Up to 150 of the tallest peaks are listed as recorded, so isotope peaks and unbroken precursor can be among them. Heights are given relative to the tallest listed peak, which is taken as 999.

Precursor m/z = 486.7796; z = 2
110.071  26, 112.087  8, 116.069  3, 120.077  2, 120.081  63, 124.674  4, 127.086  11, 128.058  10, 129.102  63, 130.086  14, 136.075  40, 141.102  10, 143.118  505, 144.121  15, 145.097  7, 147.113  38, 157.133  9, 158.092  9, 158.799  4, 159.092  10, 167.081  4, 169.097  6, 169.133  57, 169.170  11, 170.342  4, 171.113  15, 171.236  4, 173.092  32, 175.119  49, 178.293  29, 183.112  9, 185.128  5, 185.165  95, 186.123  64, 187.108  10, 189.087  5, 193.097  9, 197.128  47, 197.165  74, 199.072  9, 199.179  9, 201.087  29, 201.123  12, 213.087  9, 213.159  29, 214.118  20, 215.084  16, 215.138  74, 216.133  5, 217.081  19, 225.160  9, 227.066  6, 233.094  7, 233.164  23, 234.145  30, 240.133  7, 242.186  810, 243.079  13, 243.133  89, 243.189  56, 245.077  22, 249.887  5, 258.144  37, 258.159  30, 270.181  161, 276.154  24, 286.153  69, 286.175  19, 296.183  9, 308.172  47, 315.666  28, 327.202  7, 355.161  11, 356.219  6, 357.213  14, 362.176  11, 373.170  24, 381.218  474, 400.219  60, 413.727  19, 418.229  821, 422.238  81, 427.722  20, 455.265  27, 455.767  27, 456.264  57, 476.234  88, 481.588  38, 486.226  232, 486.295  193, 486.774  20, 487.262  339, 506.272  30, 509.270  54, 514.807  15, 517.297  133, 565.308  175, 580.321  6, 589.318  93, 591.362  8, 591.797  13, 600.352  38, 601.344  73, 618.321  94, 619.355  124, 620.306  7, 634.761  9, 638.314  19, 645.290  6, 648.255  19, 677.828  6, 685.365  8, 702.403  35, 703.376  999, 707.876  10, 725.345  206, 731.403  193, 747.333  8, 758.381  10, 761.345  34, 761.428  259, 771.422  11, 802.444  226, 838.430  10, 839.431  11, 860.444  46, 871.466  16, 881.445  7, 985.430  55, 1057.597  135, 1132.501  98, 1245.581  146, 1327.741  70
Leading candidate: [Carbamidomethyl]-LVWVPSSK
Confidence in the match: 85%
Modifications: carbamidomethylation on the N-terminus
Intensity explained: 46%
Bonds covered: 6 of 7
Protein match: Myosin-9 (Myh9, Q8VDD5)
Location: 31-38
Species: Mus musculus
Interpreted peaks:
129.102 y1-H2O
130.086 y1-NH3
143.118 a1
144.121 a1+i
147.113 y1
159.092 immonium W
169.133 internal VP-CO
171.113 b1
197.128 internal VP
216.133 y2-H2O
234.145 y2
242.186 a2
243.189 a2+i
258.159 internal VW-CO
270.181 b2
286.153 internal VW
400.219 y4-H2O
418.229 y4
456.264 b3
517.297 y5
685.365 y6-H2O
703.376 y6
802.444 y7

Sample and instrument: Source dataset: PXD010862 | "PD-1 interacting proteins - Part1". Biological source: Mus musculus. Short-term expanded CD4+ T cells were lysed in n-dodecyl-β-maltoside buffer. Affinity purification was on Strep-Tactin beads with D-biotin elution, then tryptic digestion. Analysis was on an Orbitrap Fusion Lumos using DDA HCD for the spectral library and SWATH-MS for quantification. Experimental condition: material: CD4+ effector T cells; extract: Strep-Tactin affinity purification of PD-1 complexes. Peptides were generated by digestion with trypsin. Note that the instrument was Orbitrap Fusion Lumos. Processing: isotope clusters collapsed and converted to charge 1; other peaks left as measured.